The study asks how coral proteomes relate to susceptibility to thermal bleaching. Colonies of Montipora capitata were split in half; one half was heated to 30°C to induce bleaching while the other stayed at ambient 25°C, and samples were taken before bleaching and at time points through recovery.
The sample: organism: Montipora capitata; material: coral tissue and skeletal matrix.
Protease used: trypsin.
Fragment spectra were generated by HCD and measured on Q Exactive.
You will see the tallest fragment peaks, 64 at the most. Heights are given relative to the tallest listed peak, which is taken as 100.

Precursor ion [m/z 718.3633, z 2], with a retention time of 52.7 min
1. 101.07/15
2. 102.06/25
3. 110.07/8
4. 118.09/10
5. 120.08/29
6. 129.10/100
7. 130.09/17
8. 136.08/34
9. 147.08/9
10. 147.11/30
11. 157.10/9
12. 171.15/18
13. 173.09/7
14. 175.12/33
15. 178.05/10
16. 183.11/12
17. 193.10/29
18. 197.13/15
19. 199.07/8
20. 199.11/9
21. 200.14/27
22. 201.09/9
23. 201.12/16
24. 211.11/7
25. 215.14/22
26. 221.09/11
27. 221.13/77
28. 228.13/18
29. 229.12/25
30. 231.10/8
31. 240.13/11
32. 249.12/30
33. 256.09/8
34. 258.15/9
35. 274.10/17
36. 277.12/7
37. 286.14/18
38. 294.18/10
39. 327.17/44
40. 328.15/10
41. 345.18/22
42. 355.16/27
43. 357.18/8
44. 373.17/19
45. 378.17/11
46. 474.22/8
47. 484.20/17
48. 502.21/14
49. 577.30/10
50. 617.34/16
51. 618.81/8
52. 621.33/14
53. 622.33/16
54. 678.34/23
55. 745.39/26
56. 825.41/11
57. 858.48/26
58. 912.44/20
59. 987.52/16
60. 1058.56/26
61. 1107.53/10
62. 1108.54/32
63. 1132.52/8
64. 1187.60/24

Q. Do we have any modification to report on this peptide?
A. No, none.

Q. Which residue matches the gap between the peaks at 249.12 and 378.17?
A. The gap amounts to 129.05; the matching residue is glutamate (E) at residue mass 129.04.

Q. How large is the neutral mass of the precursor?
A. 1434.712 Da, calculated as (m/z − 1.00728) × 2.

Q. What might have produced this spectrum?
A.
1. TFEAEIQANKER, confident

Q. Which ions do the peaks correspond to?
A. 101.07 is imm Q; 102.06 is imm E; 120.08 is imm F; 175.12 is y1+; 221.13 is a2+; 249.12 is b2+; 378.17 is b3+; 617.34 is y5+; 745.39 is y6+; 858.48 is y7+; 987.52 is y8+; 1058.56 is y9+; 1187.60 is y10+

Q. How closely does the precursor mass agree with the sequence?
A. Theoretical m/z = 718.3624, thus error = +1.2 ppm.

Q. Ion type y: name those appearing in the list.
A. y1, y5, y6, y7, y8, y9 and y10.

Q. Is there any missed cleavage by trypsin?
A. 1 missed: after K10.